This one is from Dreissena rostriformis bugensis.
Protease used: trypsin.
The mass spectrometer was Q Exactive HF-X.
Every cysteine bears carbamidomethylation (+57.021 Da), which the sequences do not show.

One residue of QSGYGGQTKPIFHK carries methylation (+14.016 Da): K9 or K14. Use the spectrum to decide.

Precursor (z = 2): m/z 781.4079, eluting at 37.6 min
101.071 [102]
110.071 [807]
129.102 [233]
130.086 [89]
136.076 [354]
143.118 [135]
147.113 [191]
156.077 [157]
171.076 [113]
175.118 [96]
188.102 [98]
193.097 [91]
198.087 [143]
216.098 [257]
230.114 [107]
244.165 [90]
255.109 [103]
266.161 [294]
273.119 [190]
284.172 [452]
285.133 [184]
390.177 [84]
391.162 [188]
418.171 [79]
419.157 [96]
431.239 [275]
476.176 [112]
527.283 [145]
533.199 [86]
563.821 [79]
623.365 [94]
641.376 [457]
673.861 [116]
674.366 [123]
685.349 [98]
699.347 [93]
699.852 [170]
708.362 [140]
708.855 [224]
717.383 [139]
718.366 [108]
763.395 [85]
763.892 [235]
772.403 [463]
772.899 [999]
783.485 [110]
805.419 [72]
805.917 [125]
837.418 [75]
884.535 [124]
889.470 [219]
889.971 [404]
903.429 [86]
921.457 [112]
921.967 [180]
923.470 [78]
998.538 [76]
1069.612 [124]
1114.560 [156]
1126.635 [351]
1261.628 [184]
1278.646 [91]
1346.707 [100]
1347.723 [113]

Putting the modification on K9 matches y2 at 284.172, y3 at 431.239 and y5 at 641.376; putting it on K14 does not. The site is K9: QSGYGGQTK[Methyl]PIFHK.

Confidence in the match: fairly high, 90%
Interpreted peaks: 101.071 (a1); 110.071 (immonium H); 129.102 (y1-H2O); 130.086 (y1-NH3); 136.076 (immonium Y); 147.113 (y1); 188.102 (a2); 198.087 (b2-H2O); 216.098 (b2); 230.114 (internal-QT); 244.165 (internal-TK[Methyl]); 255.109 (b3-H2O); 266.161 (y2-H2O); 273.119 (b3); 284.172 (y2); 285.133 (internal-FH); 418.171 (b4-H2O); 419.157 (b4-NH3); 431.239 (y3); 476.176 (b5-NH3); 533.199 (b6-NH3); 563.821 (y10 2+); 641.376 (y5); 673.861 (y12 2+); 674.366 (y12 2+ isotope); 699.347 (b13-H2O 2+); 708.362 (b13 2+); 717.383 (y13 2+); 772.403 (prec-H2O 2+); 772.899 (prec-NH3 2+); 783.485 (y6); 884.535 (y7); 903.429 (b9-H2O); 1069.612 (y9); 1114.560 (b11-NH3); 1126.635 (y10); 1261.628 (b12-NH3); 1278.646 (b12); 1346.707 (y12)